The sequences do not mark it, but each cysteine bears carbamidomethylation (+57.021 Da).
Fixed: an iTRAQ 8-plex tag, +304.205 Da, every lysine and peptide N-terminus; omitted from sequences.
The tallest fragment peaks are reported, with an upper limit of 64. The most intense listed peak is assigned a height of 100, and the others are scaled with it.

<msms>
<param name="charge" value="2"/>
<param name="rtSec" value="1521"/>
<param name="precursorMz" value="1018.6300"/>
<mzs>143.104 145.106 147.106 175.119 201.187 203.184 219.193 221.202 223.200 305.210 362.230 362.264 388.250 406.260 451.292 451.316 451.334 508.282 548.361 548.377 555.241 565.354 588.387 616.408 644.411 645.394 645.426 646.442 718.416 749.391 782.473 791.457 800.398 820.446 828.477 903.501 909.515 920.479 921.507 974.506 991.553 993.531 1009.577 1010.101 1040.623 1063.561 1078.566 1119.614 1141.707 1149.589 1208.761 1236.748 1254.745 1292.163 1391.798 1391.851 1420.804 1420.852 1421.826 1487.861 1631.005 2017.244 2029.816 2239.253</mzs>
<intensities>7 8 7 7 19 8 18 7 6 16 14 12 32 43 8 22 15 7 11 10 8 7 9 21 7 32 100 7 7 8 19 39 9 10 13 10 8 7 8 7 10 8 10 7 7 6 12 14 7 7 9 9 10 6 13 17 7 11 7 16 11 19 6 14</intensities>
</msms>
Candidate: TPLPDIVTIHPPK
Conf.: 0.99
Theoretical neutral mass: 2035.2291 Da
Explained intensity: 36%
Bonds covered: 8 of 12
Peak labels:
* 406.260 = b1
* 451.316 = y1
* 548.377 = y2
* 616.408 = b3
* 645.426 = y3
* 782.473 = y4
* 828.477 = b5
* 1010.101 = prec-17^2
* 1040.623 = b7
* 1208.761 = y8
* 1236.748 = b9-18
* 1254.745 = b9
* 1391.798 = b10
* 1420.852 = y10
* 1631.005 = y12

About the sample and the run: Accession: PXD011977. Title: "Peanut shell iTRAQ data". Sample species: Arachis hypogaea. Experimental condition: run type: fraction series; material: shell; extract: high-pH reversed-phase peptide fraction; itraq channels: mixed treatment conditions. Digestion was done with trypsin. The instrument was TripleTOF 5600.